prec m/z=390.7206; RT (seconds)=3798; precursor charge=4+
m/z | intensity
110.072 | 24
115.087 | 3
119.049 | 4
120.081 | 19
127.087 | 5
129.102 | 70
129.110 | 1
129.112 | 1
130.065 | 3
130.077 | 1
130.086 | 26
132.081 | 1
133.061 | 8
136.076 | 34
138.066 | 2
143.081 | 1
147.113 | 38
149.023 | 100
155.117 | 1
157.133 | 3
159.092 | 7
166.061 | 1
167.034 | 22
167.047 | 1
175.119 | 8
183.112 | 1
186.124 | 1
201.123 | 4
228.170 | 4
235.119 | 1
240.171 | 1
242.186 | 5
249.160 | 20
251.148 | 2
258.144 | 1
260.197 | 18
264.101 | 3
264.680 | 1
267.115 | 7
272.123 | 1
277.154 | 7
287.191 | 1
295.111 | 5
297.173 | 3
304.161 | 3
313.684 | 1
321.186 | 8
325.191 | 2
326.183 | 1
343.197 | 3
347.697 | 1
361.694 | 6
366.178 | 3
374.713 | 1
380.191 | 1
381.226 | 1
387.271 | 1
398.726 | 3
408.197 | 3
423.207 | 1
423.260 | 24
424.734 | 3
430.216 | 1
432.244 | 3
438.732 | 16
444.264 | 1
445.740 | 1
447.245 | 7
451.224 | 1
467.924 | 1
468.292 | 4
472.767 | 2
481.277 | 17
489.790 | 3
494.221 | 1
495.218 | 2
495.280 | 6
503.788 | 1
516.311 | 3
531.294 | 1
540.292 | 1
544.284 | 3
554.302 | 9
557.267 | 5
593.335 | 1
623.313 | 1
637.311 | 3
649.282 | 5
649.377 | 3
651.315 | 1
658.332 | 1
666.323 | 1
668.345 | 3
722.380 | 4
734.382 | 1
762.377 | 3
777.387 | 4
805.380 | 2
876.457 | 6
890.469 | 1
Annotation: none
Plausible peptides: no confident match
Measured neutral mass: 1558.853 Da

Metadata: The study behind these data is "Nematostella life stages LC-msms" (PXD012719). Sampled organism(s): Nematostella vectensis. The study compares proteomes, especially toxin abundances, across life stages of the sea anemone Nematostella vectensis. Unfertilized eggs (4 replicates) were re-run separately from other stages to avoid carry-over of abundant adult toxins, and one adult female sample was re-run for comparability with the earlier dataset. The digestion used trypsin. The instrument was Q Exactive, and the fragmentation method was HCD.